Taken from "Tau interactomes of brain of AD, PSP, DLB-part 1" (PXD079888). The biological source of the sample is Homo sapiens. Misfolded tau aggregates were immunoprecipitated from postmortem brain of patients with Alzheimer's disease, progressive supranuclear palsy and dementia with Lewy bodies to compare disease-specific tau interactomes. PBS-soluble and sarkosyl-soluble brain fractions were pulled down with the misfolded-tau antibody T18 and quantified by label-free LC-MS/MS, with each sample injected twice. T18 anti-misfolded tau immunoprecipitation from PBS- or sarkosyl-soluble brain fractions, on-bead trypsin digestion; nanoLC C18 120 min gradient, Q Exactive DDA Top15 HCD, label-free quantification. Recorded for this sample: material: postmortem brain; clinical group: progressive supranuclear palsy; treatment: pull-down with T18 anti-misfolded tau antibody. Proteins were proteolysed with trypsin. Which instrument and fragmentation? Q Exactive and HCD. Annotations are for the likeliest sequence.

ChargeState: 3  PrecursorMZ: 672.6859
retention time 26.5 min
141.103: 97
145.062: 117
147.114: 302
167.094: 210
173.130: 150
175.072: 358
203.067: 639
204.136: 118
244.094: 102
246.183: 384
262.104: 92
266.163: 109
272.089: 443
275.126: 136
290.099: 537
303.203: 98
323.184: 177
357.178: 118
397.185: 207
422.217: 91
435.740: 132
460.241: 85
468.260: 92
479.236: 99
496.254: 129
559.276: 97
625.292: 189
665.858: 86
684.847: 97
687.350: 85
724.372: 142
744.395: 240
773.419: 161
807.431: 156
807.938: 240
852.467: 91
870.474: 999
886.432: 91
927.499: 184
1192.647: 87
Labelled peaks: no ion series assigned
Best match: unknown
Neutral mass: 2015.036 Da